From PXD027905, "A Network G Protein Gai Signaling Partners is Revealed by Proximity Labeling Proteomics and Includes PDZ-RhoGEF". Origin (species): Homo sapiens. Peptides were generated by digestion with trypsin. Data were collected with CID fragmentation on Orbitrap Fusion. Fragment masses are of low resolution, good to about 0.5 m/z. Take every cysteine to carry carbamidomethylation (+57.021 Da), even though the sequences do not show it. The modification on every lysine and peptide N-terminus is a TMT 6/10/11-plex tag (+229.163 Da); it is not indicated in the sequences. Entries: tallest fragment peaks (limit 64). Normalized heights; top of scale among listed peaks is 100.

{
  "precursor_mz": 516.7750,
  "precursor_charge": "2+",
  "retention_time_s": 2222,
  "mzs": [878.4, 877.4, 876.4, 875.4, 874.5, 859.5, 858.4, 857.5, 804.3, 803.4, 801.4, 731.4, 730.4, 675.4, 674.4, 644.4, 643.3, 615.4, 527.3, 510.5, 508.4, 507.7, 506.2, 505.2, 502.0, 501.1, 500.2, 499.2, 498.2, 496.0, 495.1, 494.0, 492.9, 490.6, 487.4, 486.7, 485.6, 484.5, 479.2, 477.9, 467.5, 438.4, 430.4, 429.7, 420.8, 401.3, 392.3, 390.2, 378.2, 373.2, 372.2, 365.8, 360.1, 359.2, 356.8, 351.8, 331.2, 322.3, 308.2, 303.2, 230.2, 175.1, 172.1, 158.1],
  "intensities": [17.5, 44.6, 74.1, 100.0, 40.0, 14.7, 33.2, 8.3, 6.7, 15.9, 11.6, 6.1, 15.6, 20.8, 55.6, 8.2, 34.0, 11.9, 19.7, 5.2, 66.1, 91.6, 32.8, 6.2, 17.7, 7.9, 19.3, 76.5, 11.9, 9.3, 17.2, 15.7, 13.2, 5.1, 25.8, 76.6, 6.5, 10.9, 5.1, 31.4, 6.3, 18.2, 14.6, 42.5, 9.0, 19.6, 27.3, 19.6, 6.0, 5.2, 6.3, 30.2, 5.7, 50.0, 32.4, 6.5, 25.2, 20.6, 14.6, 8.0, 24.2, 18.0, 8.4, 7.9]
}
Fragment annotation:
y1-17: 158.1
y1: 175.1
y3: 303.2
a1: 331.2
b1: 359.2
b1 13C: 360.1
b4^2: 365.8
y4-18: 372.2
y4: 390.2
b2: 506.2
precursor-18^2: 507.7
y5: 527.3
a3: 615.4
b3: 643.3
b3 13C: 644.4
y6: 674.4
y6 13C: 675.4
b4: 730.4
b4 13C: 731.4
b5: 801.4
b6: 858.4
b6 13C: 859.5
Candidate sequences:
1) EFHSAGR [0.99]
PTMs: only the fixed ones
Elemental formula: C42[13C]4H70N13[15N]O13
Monoisotopic mass: 1031.5351 Da
Error: +0.3 ppm
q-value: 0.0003
Source protein: Erbin (ERBIN, Q96RT1)
Protein's organism: Homo sapiens
Observed mass: 1031.535 Da
Stretches of unproven order: none